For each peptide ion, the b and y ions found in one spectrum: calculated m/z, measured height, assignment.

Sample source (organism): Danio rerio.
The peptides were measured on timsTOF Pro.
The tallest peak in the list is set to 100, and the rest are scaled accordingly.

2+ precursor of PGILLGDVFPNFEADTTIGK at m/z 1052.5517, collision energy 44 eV
(268.166, 100)[b3] (317.218, 51)[y3] (381.250, 25)[b4]
(418.266, 12)[y4] (494.334, 27)[b5] (519.314, 38)[y5]
(551.355, 56)[b6] (666.382, 40)[b7] (705.378, 33)[y7]
(765.451, 14)[b8] (912.519, 64)[b9] (1192.584, 42)[y11]
(1339.653, 12)[y12] (1553.748, 25)[y14]

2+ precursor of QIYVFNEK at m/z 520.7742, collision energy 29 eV
(242.150, 12)[b2] (276.155, 9)[y2] (390.198, 42)[y3]
(405.213, 6)[b3] (504.282, 3)[b4] (537.267, 100)[y4]
(636.335, 37)[y5] (765.393, 2)[b6] (799.398, 34)[y6]
(894.436, 7)[b7] (912.483, 10)[y7]

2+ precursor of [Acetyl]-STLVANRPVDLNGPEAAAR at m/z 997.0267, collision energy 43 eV
(344.182, 63)[b3] (388.230, 39)[y4] (443.250, 60)[b4]
(784.431, 19)[b7] (785.390, 40)[y8] (898.474, 100)[y9]
(1095.579, 39)[b10] (1209.622, 95)[y12]

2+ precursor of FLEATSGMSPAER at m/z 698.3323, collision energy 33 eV
(261.160, 45)[b2] (304.162, 28)[y2] (375.199, 30)[y3]
(390.202, 100)[b3] (461.239, 7)[b4] (472.251, 43)[y4]
(559.283, 34)[y5] (562.287, 23)[b5] (649.319, 19)[b6]
(690.324, 7)[y6] (706.341, 40)[b7] (747.345, 38)[y7]
(834.377, 7)[y8] (837.381, 30)[b8] (924.413, 7)[b9]
(935.425, 87)[y9] (1006.462, 58)[y10] (1092.503, 18)[b11]
(1135.505, 13)[y11]

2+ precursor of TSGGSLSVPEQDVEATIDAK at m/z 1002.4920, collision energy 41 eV
(303.130, 26)[b4] (333.177, 66)[y3] (390.162, 100)[b5]
(446.261, 34)[y4] (503.246, 21)[b6] (547.309, 41)[y5]
(590.278, 42)[b7] (618.346, 41)[y6] (689.346, 11)[b8]
(747.388, 44)[y7] (846.457, 25)[y8] (961.484, 27)[y9]
(1089.542, 12)[y10] (1315.638, 9)[y12] (1414.706, 18)[y13]

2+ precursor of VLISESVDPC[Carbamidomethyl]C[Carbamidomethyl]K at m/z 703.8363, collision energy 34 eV
(213.160, 100)[b2] (307.143, 65)[y2] (326.244, 30)[b3]
(413.276, 37)[b4] (467.174, 27)[y3] (542.318, 34)[b5]
(564.227, 25)[y4] (629.350, 16)[b6] (679.254, 35)[y5]
(778.322, 38)[y6] (843.446, 16)[b8] (865.354, 33)[y7]
(994.397, 22)[y8] (1081.429, 9)[y9] (1100.529, 25)[b10]
(1194.513, 47)[y10]

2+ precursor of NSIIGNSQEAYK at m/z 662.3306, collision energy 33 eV
(310.176, 47)[y2] (315.166, 100)[b3] (381.213, 23)[y3]
(428.250, 26)[b4] (510.256, 34)[y4] (638.314, 20)[y5]
(725.346, 38)[y6] (839.389, 38)[y7] (896.411, 23)[y8]
(1009.495, 32)[y9] (1014.485, 21)[b10] (1122.579, 30)[y10]

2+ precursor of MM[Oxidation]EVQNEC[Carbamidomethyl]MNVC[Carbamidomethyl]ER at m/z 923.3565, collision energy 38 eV
(279.083, 24)[b2] (304.162, 52)[y2] (408.126, 42)[b3]
(464.192, 100)[y3] (507.194, 76)[b4] (563.261, 52)[y4]
(635.253, 26)[b5] (677.304, 25)[y5] (749.296, 14)[b6]
(808.344, 41)[y6] (878.338, 8)[b7] (968.375, 55)[y7]
(1038.369, 15)[b8] (1097.417, 8)[y8] (1211.460, 40)[y9]
(1283.452, 7)[b10] (1339.519, 28)[y10]

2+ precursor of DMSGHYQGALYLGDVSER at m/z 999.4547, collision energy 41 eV
(304.162, 28)[y2] (391.194, 100)[y3] (490.262, 38)[y4]
(528.187, 13)[b5] (605.289, 14)[y5] (662.310, 39)[y6]
(691.250, 26)[b6] (775.394, 49)[y7] (819.309, 29)[b7]
(876.331, 12)[b8] (938.458, 34)[y8] (947.368, 39)[b9]
(1122.579, 24)[y10] (1336.599, 14)[b12] (1607.716, 33)[b15]